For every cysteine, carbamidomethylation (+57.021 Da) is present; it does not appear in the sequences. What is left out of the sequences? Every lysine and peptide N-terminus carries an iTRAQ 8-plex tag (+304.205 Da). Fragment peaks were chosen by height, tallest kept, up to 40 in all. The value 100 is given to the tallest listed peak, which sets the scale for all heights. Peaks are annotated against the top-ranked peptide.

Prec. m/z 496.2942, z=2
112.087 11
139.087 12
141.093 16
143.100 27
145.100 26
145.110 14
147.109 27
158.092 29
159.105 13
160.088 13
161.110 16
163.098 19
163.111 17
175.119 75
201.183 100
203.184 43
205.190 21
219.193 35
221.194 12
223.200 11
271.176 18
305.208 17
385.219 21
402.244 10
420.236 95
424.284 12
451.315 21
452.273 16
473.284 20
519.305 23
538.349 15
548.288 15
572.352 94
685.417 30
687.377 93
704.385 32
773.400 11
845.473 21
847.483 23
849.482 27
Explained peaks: 175.119 [y1+ +R] | 402.244 [y4+ +GGL] | 473.284 [y5+ +A] | 572.352 [y6+ +V] | 420.236 [b1+ +D] | 519.305 [b2+ +V] | 704.385 [b5+ +AGG] | 158.092 [y1-NH3+] | 271.176 [y2-NH3+] | 385.219 [y4-NH3+] | 112.087 [immonium R-NH3]
Interpretation: DVAGGLR, 0.99
Modifications: only the fixed ones | Chemical formula: C35[13C]7H74N13[15N]O13 | Share of listed intensity explained: 37% | Backbone bonds with an ion: 5 of 6 | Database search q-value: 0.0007 | Protein match: Talin-1 (TLN1, Q9Y490) | Protein positions: 1123-1129 | Organism: Homo sapiens | Neutral mass: 990.574 Da

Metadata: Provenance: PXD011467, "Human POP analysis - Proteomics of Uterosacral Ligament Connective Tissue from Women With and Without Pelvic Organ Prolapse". Source organism: Homo sapiens. Experimental condition: material: uterosacral ligament connective tissue. Proteins were cut into peptides with trypsin. MS instrument: Q Exactive.